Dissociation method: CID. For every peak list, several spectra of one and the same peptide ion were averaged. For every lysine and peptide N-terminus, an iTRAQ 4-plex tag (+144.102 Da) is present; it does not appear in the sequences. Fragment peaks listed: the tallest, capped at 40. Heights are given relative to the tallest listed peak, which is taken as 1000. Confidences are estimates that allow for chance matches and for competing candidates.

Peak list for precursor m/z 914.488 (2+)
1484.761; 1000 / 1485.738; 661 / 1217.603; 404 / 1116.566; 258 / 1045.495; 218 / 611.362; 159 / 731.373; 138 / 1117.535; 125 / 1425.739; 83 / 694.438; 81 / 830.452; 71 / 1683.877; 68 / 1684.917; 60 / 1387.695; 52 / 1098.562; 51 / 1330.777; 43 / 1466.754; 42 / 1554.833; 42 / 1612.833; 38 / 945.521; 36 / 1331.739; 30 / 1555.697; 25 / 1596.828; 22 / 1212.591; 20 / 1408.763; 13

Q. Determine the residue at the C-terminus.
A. It is arginine (R).

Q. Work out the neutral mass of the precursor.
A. Applying (m/z − 1.00728) × 2 yields 1826.961 Da.

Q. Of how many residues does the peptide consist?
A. Its length is 16 residues.

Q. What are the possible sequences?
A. AQPGLTATNVNVDEVR, probability 99%

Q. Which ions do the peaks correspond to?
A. 611.362 b(5), 731.373 y(6), 830.452 y(7), 1045.495 y(9), 1098.562 y(10)-H2O, 1116.566 y(10), 1217.603 y(11), 1387.695 y(13), 1408.763 b(13)-NH3, 1425.739 b(13), 1466.754 y(14)-H2O, 1484.761 y(14), 1554.833 b(14), 1612.833 y(15)

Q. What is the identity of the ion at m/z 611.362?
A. The identity of the m/z 611.362 peak is b(5): the first 5 residues (AQPGL), charge 1+.

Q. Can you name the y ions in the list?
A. y6, y7, y9, y10, y11, y13, y14 and y15.

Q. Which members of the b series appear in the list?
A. b5, b13 and b14.